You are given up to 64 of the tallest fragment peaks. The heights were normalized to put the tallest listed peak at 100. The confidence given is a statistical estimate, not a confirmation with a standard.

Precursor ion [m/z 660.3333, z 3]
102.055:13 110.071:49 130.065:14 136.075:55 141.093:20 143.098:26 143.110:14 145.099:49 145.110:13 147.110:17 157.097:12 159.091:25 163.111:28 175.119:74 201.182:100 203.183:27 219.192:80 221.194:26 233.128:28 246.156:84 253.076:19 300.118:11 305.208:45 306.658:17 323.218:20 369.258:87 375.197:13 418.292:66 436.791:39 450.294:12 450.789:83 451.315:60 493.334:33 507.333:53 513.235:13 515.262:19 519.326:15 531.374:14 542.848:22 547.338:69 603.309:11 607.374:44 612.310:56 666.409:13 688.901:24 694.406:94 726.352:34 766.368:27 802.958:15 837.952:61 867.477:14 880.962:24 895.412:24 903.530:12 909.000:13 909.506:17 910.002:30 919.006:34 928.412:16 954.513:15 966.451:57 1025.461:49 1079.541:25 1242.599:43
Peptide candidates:
  [iTRAQ8plex]-LEFPYPSDNPPQDR - 0.99
Molecular formula: C82[13C]7H131N22[15N]O28
Calculated monoisotopic mass: 1977.9739 Da
Mass error: +2.1 ppm
Matched intensity: 28%
Bond coverage: 9 of 13
Protein match: Coiled-coil and C2 domain-containing protein 1-like (C7M84_002652, A0A3R7MJU4)
Position in protein: 307-320
Measured neutral mass: 1977.978 Da
Order taken from the database: P4-Y5, S7-D8, P11-D13
Labelled peaks: y1 = 175.119; y4 = 515.262; y5 = 612.310; y5++ = 306.658; y6 = 726.352; y8 = 928.412; y9 = 1025.461; y9++ = 513.235; b1 = 418.292; b2 = 547.338; b3 = 694.406; b5 = 954.513; a3 = 666.409; PSD internal = 300.118; immonium E = 102.055; immonium Y = 136.075

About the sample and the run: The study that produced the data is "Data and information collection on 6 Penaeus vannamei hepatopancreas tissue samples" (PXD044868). Taxon: Penaeus vannamei. Sample conditions: material: hepatopancreas; treatment: white spot syndrome virus infection; time: 12 h post infection. The sample was digested using trypsin. Run on Q Exactive HF.